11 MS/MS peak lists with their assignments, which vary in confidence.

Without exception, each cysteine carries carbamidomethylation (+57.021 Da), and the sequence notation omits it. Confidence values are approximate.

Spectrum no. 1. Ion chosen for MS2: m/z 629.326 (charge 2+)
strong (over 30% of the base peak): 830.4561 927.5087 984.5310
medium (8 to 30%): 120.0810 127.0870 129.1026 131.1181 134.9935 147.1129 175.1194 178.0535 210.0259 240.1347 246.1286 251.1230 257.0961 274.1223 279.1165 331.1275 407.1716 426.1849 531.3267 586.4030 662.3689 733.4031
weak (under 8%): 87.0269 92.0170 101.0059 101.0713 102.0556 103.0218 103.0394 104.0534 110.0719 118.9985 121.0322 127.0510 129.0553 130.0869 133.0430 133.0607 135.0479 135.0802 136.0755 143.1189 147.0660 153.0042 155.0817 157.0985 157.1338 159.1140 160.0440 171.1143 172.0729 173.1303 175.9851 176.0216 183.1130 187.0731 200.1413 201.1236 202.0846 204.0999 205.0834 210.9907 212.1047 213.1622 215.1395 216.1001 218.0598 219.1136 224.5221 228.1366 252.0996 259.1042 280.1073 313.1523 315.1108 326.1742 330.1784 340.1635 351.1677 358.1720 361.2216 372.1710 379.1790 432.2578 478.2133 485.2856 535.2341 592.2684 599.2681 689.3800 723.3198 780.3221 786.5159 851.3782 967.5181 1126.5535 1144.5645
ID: ICGPPAMVASVR (prob. 0.99)
Calculated mass: 1256.6369 Da
Cleavages seen: 10 of 11
Identified fragments: 104.0534 immonium M, 127.0870 internal GP-CO, 133.0430 immonium C(cam), 143.1189 internal VA-CO, 155.0817 internal GP, 171.1143 internal VA, 175.1194 y1, 218.0598 internal CG, 246.1286 a2, 274.1223 b2, 315.1108 internal CGP, 361.2216 y3, 432.2578 y4, 531.3267 y5, 662.3689 y6, 733.4031 y7, 830.4561 y8, 927.5087 y9, 984.5310 y10, 1126.5535 y11-H2O, 1144.5645 y11

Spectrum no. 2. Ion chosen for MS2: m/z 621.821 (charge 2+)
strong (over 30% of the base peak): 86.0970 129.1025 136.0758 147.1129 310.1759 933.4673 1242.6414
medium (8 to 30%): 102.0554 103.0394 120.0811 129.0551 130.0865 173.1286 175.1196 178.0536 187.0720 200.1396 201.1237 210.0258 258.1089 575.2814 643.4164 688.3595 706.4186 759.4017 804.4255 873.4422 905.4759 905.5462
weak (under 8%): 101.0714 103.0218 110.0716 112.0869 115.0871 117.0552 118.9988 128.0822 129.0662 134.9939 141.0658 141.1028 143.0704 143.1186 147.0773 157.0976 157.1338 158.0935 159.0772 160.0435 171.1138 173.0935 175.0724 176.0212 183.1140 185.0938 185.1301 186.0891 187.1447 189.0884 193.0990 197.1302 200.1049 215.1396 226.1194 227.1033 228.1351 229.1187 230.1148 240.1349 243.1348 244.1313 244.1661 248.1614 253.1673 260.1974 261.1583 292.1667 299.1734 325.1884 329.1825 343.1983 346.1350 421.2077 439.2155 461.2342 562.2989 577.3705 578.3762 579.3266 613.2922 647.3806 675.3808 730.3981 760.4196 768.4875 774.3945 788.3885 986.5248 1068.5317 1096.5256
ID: DLP[Oxidation]PELQWTK (prob. 0.30); or DLPP[Oxidation]ELQWTK (prob. 0.30)
Identified fragments for the leading candidate: 86.0970 immonium L/I, 101.0714 immonium Q, 102.0554 immonium E, 129.1025 y1-H2O, 130.0865 y1-NH3, 147.1129 y1, 201.1237 a2, 229.1187 b2, 248.1614 y2, 421.2077 b4-H2O, 439.2155 b4, 562.2989 y4, 675.3808 y5, 804.4255 y6, 1068.5317 a9, 1096.5256 b9, 1242.6414 precursor

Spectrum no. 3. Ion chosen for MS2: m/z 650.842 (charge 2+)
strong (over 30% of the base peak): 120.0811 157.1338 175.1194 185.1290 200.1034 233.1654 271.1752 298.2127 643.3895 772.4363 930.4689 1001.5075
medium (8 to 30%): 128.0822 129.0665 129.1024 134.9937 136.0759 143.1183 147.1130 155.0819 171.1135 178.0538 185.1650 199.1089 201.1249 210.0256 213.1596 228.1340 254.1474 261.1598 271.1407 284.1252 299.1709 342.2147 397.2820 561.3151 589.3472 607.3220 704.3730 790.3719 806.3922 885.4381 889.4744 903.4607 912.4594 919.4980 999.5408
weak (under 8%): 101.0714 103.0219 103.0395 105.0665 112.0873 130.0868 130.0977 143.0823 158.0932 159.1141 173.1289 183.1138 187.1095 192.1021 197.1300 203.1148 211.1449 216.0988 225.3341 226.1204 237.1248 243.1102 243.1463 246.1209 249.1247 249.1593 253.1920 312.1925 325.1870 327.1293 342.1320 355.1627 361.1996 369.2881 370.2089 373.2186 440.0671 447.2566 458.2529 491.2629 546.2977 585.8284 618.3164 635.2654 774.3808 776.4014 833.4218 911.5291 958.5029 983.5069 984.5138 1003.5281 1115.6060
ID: unknown

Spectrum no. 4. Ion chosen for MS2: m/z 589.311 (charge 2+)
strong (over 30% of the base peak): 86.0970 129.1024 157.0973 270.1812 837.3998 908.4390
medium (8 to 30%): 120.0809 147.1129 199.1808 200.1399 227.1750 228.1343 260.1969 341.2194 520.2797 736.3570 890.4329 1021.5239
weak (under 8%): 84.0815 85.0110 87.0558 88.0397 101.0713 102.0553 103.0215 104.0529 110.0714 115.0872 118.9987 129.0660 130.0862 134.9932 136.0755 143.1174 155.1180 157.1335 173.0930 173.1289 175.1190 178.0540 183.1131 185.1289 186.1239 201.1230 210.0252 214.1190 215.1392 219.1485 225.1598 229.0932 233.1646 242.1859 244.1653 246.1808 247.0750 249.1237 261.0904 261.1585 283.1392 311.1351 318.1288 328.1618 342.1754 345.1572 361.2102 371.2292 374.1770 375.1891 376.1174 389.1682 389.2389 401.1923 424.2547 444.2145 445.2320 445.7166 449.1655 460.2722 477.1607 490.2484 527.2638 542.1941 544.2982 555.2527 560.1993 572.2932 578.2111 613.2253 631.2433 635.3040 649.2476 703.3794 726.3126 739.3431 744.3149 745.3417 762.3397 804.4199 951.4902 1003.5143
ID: [Carbamyl]-ILATTDMEIK (prob. 0.85)
Calculated mass: 1176.6060 Da
Cleavages seen: 9 of 9
Identified fragments: 84.0815 immonium K-NH3, 86.0970 immonium L/I, 88.0397 immonium D, 102.0553 immonium E, 104.0529 immonium M, 129.1024 a1, 130.0862 y1-NH3, 147.1129 y1, 157.0973 b1, 157.1335 internal LA-CO, 173.0930 internal AT, 185.1289 internal LA, 242.1859 a2, 247.0750 internal DM, 260.1969 y2, 261.0904 internal ME, 270.1812 b2, 318.1288 internal TTD, 341.2194 b3, 371.2292 y3-H2O, 374.1770 internal MEI, 376.1174 internal DME, 389.1682 internal ATTD, 389.2389 y3, 424.2547 b4-H2O, 445.7166 y8-H2O++, 520.2797 y4, 635.3040 y5, 736.3570 y6, 837.3998 y7, 890.4329 y8-H2O, 908.4390 y8, 1003.5143 y9-H2O, 1021.5239 y9

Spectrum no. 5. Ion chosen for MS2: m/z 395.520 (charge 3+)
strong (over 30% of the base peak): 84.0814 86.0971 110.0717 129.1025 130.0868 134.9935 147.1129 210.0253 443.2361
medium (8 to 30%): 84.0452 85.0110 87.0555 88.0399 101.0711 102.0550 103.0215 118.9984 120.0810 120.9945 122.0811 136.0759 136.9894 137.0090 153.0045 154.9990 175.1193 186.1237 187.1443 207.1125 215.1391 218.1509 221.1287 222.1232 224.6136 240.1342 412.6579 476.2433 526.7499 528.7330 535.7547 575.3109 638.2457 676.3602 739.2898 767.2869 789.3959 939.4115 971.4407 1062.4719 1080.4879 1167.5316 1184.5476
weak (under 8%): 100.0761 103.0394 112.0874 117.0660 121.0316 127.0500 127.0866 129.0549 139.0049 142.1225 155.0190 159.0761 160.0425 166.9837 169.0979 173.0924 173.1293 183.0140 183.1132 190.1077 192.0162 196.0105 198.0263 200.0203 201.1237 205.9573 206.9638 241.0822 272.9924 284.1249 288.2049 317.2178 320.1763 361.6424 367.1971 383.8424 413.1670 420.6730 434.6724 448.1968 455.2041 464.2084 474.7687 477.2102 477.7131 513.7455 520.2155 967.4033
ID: NVKEEETVAK with a calcium ion in place of two protons (+37.947 Da); the site is not settled (prob. 0.90)
Identified fragments: 84.0452 immonium E-H2O, 84.0814 immonium K-NH3, 87.0555 a1, 102.0550 immonium E, 129.1025 y1-H2O, 130.0868 y1-NH3, 147.1129 y1, 186.1237 a2, 201.1237 y2-NH3, 218.1509 y2, 317.2178 y3, 413.1670 y7-H2O++, 434.6724 b7++, 477.2102 y8-H2O++, 477.7131 y8-NH3++, 526.7499 y9-H2O++, 535.7547 y9++, 638.2457 b5, 676.3602 y6, 739.2898 a6, 767.2869 b6, 939.4115 a8, 967.4033 b8, 971.4407 y8, 1184.5476 precursor

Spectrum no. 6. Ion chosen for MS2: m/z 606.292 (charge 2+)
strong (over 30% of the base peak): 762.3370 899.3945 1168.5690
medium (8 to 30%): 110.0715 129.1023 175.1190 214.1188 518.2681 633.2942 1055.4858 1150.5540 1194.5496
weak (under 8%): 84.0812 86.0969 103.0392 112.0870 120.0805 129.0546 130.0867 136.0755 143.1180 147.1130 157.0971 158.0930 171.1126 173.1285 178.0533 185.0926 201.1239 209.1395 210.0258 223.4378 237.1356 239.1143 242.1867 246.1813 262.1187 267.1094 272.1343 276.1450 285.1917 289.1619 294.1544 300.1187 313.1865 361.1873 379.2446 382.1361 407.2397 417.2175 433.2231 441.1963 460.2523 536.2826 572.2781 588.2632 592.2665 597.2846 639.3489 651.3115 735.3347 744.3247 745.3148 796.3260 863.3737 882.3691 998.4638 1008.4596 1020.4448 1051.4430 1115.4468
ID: [Carbamyl]-LGVHEDTQNR (prob. 0.90)
Calculated mass: 1210.5691 Da
Cleavages seen: 9 of 9
Identified fragments: 86.0969 immonium L/I, 110.0715 immonium H, 112.0870 immonium R-NH3, 129.1023 a1, 157.0971 b1, 158.0930 y1-NH3, 175.1190 y1, 209.1395 internal VH-CO, 214.1188 b2, 237.1356 internal VH, 239.1143 internal HE-CO, 267.1094 internal HE, 272.1343 y2-NH3, 285.1917 a3, 289.1619 y2, 294.1544 internal GVH, 313.1865 b3, 382.1361 internal HED, 417.2175 y3, 441.1963 y7-H2O++, 518.2681 y4, 597.2846 precursor-H2O++, 633.2942 y5, 744.3247 y6-H2O, 745.3148 y6-NH3, 762.3370 y6, 882.3691 y7-NH3, 899.3945 y7, 998.4638 y8, 1020.4448 b9-NH3, 1055.4858 y9

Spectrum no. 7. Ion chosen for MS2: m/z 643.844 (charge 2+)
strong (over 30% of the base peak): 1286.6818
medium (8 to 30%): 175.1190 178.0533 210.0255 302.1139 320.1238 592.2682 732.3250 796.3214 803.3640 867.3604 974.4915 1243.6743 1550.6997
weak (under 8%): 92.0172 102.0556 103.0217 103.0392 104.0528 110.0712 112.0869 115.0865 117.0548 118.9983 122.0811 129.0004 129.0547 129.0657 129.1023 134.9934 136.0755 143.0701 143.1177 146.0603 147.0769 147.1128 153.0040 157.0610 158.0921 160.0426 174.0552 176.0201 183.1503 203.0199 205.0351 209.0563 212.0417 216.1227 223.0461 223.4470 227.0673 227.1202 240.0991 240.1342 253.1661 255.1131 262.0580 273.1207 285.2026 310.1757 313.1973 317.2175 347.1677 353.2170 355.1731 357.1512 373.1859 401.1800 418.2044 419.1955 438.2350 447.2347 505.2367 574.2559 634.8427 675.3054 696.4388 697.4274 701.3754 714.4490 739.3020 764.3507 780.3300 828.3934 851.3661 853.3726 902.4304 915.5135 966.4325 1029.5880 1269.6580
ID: [Carbamyl]-LRPITSEQGSR (prob. 0.30)
Identified fragments: 102.0556 immonium E, 112.0869 immonium R-NH3, 129.1023 a1, 158.0921 y1-NH3, 175.1190 y1, 285.2026 a2, 313.1973 b2, 447.2347 y4, 634.8427 precursor-H2O++, 764.3507 y7, 974.4915 y9, 1286.6818 precursor

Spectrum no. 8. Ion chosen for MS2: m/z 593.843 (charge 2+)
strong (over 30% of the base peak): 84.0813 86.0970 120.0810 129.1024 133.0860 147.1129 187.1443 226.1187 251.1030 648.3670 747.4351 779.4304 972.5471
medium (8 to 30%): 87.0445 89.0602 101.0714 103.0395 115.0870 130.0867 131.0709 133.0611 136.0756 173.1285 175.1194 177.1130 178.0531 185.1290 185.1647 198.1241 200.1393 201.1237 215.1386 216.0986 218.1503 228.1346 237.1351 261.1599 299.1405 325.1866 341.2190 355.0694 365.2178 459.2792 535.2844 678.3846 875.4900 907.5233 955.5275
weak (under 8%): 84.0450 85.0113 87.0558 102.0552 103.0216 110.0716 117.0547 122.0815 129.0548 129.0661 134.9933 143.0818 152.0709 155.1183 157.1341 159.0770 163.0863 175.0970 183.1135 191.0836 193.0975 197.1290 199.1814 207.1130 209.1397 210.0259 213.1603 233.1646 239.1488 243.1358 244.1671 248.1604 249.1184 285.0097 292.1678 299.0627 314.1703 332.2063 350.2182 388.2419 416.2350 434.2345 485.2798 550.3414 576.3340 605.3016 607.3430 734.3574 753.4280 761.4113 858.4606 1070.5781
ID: TLPQVITTSAR (prob. 0.99)
Calculated mass: 1185.6717 Da
Cleavages seen: 7 of 10
Identified fragments: 84.0450 immonium Q-NH3, 86.0970 immonium L/I, 101.0714 immonium Q, 175.1194 y1, 187.1443 a2, 197.1290 b2-H2O, 215.1386 b2, 325.1866 internal PQV, 341.2190 internal QVI, 365.2178 y7-H2O++, 434.2345 y4, 535.2844 y5, 648.3670 y6, 747.4351 y7, 858.4606 y8-NH3, 875.4900 y8, 955.5275 y9-NH3, 972.5471 y9

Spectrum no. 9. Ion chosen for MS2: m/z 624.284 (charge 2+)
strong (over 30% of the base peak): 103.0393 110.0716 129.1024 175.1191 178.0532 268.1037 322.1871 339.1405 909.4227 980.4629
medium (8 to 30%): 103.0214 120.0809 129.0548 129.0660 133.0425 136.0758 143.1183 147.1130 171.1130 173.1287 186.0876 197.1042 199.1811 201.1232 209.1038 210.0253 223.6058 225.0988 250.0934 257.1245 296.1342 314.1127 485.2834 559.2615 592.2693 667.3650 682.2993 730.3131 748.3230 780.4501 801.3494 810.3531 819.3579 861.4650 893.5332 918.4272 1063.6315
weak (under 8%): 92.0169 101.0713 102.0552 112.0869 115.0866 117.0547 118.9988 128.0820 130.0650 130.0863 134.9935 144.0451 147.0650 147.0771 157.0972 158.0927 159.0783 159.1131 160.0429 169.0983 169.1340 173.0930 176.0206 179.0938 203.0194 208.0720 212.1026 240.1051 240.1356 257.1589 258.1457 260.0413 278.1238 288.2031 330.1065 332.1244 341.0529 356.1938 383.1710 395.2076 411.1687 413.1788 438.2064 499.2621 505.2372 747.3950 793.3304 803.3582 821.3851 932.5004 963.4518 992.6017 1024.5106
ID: [Carbamyl]-SHAVQNMDFR (prob. 0.85)
Calculated mass: 1246.5513 Da
Cleavages seen: 7 of 9
Identified fragments: 101.0713 immonium Q, 110.0716 immonium H, 112.0869 immonium R-NH3, 120.0809 immonium F, 158.0927 y1-NH3, 175.1191 y1, 240.1051 a2, 250.0934 b2-H2O, 268.1037 b2, 322.1871 y2, 339.1405 b3, 438.2064 b4, 559.2615 y9++, 682.2993 y5, 793.3304 b7-H2O, 810.3531 y6, 909.4227 y7, 980.4629 y8

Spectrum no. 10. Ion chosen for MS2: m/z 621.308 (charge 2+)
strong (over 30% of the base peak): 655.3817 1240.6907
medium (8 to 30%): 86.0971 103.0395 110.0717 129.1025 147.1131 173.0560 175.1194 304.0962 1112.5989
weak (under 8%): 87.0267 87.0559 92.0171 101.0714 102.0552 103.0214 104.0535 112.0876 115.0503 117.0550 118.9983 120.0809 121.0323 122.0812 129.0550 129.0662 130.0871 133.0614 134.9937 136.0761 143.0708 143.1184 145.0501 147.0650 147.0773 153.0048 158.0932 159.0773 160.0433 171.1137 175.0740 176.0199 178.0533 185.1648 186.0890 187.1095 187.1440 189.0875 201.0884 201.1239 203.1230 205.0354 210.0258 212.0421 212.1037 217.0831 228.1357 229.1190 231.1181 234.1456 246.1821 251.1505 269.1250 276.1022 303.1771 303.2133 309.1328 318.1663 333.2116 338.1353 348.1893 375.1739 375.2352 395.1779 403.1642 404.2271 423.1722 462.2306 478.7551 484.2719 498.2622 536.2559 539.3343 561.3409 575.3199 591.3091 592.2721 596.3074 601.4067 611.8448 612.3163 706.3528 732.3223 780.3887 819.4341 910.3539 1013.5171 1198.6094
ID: [Carbamyl]-ANGHLMLNNSK (prob. 0.90)
Calculated mass: 1240.5983 Da
Cleavages seen: 10 of 10
Identified fragments: 86.0971 immonium L/I, 87.0559 a1, 104.0535 immonium M, 110.0717 immonium H, 115.0503 b1, 129.1025 y1-H2O, 130.0871 y1-NH3, 147.1131 y1, 234.1456 y2, 348.1893 y3, 395.1779 a4, 423.1722 b4, 462.2306 y4, 478.7551 y8++, 498.2622 y9-H2O++, 536.2559 b5, 575.3199 y5, 706.3528 y6, 780.3887 b7, 819.4341 y7, 1013.5171 y9

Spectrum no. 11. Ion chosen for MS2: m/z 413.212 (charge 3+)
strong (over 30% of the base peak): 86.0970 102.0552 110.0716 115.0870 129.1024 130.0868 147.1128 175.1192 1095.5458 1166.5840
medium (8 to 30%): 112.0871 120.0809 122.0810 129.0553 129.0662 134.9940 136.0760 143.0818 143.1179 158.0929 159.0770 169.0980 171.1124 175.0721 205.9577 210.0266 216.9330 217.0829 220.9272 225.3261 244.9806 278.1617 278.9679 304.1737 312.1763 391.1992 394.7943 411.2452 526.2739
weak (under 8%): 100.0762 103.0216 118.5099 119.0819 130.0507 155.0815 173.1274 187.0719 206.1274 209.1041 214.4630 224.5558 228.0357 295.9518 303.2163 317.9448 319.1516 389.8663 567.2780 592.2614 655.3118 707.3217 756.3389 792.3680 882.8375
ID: AAFRHEDVHR (prob. 0.99)
Calculated mass: 1236.6112 Da
Cleavages seen: 8 of 9
Identified fragments: 102.0552 immonium E, 110.0716 immonium H, 112.0871 immonium R-NH3, 115.0870 a2, 120.0809 immonium F, 143.0818 b2, 158.0929 y1-NH3, 175.1192 y1, 206.1274 y3++, 312.1763 y2, 411.2452 y3, 526.2739 y4, 655.3118 y5, 792.3680 y6, 1095.5458 y8, 1166.5840 y9

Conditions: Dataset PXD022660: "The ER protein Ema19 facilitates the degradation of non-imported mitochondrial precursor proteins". Species listed for the study: Chlamydomonas reinhardtii and Saccharomyces cerevisiae. Proteolysis: trypsin. MS instrument: Q Exactive HF. The software merged each recognised isotope cluster into one peak at charge 1.